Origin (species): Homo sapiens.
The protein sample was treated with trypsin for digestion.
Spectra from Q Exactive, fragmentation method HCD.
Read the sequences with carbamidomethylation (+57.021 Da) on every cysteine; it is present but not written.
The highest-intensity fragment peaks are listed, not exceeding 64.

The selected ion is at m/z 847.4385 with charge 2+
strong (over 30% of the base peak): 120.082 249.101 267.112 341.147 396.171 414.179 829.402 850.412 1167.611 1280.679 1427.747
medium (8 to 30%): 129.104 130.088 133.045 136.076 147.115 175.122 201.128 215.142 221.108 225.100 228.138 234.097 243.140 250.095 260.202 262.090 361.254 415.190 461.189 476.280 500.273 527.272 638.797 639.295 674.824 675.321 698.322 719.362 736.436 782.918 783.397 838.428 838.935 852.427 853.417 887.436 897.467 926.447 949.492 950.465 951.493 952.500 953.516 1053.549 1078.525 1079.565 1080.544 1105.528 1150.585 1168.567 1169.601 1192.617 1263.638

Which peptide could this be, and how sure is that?
EHFLNTTDFLDTIK (99%)

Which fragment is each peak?
imm F (120.082); y(1)-H2O (129.104); y(1)-NH3 (130.088); y(1) (147.115); TI internal (215.142); LN internal (228.138); b(2)-H2O (249.101); y(2) (260.202); b(2) (267.112); y(3) (361.254); b(3)-H2O (396.171); b(3) (414.179); y(4) (476.280); y(9)²⁺ (527.272); y(6) (736.436); y(13)²⁺ (782.918); precursor-H2O²⁺ (838.428); precursor-NH3²⁺ (838.935); y(8) (952.500); y(9) (1053.549); b(9) (1105.528); y(10)-NH3 (1150.585); y(10) (1167.611); y(11)-NH3 (1263.638); y(11) (1280.679); y(12) (1427.747)

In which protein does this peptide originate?
Isocitrate dehydrogenase [NADP], mitochondrial (IDH2, P48735), residues 429 to 442.

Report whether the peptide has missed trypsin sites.
Zero missed sites.

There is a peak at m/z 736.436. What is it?
m/z 736.436, ion y(6), the last 6 residues (FLDTIK), charge 1+.

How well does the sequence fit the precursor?
The expected m/z is 847.4252, making the error +15.7 ppm.